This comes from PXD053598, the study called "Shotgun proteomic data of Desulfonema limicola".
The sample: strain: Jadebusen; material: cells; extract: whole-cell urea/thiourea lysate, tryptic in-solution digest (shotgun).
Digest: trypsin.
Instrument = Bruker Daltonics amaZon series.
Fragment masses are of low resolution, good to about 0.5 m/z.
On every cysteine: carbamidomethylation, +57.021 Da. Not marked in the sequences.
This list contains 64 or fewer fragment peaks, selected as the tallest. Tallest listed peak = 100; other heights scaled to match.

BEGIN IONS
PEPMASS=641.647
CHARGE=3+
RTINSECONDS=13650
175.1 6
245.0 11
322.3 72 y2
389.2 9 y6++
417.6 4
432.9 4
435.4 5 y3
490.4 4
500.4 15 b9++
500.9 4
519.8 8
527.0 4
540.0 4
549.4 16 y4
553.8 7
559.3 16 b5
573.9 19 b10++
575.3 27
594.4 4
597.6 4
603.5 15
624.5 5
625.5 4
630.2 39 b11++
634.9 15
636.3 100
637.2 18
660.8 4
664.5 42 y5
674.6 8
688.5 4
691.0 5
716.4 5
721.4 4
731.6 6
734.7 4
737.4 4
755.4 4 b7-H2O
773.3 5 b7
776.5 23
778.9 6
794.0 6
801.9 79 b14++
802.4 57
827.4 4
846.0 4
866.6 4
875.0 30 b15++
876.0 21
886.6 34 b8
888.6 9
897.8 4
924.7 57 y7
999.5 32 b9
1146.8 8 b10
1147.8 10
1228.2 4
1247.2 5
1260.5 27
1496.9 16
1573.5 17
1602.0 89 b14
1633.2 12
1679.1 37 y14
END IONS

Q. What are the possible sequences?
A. DEEGQDVLIFIDNIFR
ID confidence: 0.99

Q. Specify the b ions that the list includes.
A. b5, b7, b8, b9, b10, b11, b14 and b15.

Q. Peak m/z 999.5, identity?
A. Ion b9 is the peak at m/z 999.5: the first 9 residues (DEEGQDVLI), charge 1+.

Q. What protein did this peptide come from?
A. ATP synthase subunit beta (atpD, A0A975B4D3), residues 240 to 255.